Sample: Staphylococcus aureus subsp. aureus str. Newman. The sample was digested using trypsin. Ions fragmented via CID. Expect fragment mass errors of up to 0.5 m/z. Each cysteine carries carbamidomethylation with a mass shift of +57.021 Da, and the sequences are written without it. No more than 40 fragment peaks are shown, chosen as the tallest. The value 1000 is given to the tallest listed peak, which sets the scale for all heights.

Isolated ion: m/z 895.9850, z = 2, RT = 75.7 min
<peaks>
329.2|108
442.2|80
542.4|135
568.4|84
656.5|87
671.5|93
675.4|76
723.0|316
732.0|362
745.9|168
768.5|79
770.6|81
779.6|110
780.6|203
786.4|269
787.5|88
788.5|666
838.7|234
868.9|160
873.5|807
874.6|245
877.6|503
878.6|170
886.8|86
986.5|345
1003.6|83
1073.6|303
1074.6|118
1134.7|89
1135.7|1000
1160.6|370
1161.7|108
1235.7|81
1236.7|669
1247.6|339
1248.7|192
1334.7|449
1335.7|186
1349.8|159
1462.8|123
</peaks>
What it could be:
1. DNVLITPHIGSASVTTR[Label:13C(6)15N(4)] [probable]
Elemental formula: C70[13C]6H129N19[15N]4O26; Cleavages seen: 6 of 16; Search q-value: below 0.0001; Protein: D-isomer specific 2-hydroxyacid dehydrogenase (NWMN_0801, A0A0H3KBQ5); Residues: 278-294; Protein's organism: Staphylococcus aureus; Observed mass: 1789.955 Da; Order not fixed by the main ion series: N2-V3, P7-I9, G10-R17
Peak assignments:
b3 329.2
b4 442.2
y11++ 568.4
b6 656.5
y13++ 675.4
y14-H2O++ 723.0
y14++ 732.0
y8 788.5
y16++ 838.7
b8-NH3 873.5
b8-NH3 M+1 874.6
p-H2O++ 886.8
b9 1003.6
y11 1135.7
y12 1236.7
y13 1349.8
y14 1462.8